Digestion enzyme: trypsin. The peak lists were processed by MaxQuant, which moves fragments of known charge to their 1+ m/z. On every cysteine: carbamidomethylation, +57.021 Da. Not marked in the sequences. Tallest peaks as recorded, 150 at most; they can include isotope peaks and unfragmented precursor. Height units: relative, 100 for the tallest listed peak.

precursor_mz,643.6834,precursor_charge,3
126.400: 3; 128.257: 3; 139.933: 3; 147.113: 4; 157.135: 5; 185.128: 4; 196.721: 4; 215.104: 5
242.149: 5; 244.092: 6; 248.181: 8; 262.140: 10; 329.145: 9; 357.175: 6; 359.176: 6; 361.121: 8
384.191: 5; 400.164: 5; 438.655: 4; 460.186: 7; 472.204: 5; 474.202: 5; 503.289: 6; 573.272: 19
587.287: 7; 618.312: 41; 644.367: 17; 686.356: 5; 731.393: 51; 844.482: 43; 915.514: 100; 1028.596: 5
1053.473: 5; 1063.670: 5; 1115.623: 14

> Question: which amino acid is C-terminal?
Lysine, K.

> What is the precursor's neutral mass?
Result 1928.028 Da; calc: (m/z − 1.00728) × 3.

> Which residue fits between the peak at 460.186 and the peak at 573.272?
The gap equals 113.086 and corresponds to leucine or isoleucine (L/I), which has a residue mass of 113.084.

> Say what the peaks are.
| m/z | ion |
|---|---|
| 147.113 | y1+ +K |
| 262.140 | y2+ +D |
| 503.289 | y4+ +QL |
| 618.312 | y5+ +D |
| 731.393 | y6+ +L |
| 844.482 | y7+ +L |
| 915.514 | y8+ +A |
| 1028.596 | y9+ +I |
| 1115.623 | y10+ +S |
| 215.104 | b2+ +VD |
| 329.145 | b3+ +N |
| 460.186 | b4+ +M |
| 573.272 | b5+ +I |
| 686.356 | b6+ +I |
| 157.135 | int IA-CO |
| 185.128 | int IA |
| 242.149 | int IQ |
| 244.092 | int DQ |
| 357.175 | int LDQ |
| 359.176 | int NMI |
| 361.121 | int DNM |
| 472.204 | int DQLD |
| 474.202 | int DNMI |

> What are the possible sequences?
VDNMIIQSIALLDQLDK [0.99]

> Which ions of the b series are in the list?
b2, b3, b4, b5 and b6.

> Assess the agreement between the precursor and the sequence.
Theoretical m/z 643.6836; mass error -0.3 ppm.

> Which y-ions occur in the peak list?
y1, y2, y4, y5, y6, y7, y8, y9 and y10.

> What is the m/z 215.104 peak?
Peak m/z 215.104 -> b2+: the first 2 residues (VD), charge 1+.